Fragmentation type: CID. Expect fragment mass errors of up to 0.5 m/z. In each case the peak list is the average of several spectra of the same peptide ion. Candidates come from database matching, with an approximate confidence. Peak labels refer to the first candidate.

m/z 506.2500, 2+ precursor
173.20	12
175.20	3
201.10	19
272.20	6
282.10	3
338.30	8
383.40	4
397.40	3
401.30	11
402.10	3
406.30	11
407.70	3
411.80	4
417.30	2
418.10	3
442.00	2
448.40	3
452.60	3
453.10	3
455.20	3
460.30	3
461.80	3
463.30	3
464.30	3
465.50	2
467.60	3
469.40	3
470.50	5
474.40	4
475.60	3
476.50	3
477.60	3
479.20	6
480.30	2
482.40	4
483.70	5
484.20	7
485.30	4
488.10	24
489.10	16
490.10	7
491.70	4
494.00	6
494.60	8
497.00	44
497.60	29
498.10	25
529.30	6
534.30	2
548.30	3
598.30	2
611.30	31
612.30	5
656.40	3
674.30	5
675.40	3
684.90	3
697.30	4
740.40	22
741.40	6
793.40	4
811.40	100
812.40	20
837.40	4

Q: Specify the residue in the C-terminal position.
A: Arginine, symbol R.

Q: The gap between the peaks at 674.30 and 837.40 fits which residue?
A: The gap is 163.10, which matches tyrosine (Y), residue mass 163.06.

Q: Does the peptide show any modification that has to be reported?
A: Modified: yes (carbamidomethylation on C6).

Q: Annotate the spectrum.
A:
ion	m/z
a2	173.20
y1	175.20
b2	201.10
b3	272.20
y2	338.30
b4	401.30
b4 M+1	402.10
y6²⁺	406.30
prec-H2O²⁺	497.00
y4	611.30
y4 M+1	612.30
b6-H2O	656.40
b6	674.30
b6 M+1	675.40
y5	740.40
y5 M+1	741.40
y6-H2O	793.40
y6	811.40
y6 M+1	812.40
b7	837.40

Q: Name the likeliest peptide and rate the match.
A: SIAEIC(+57.02)YR
Confidence: firm
Next best: none found

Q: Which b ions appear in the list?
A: b2, b3, b4, b6 and b7.

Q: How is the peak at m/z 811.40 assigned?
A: For m/z 811.40, the assignment is y6: the last 6 residues (AEICYR), charge 1+.

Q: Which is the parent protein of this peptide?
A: Pre-mRNA-splicing factor 18 (prp18, O94406), residues 255 to 262.

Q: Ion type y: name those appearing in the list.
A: y1, y2, y4, y5 and y6.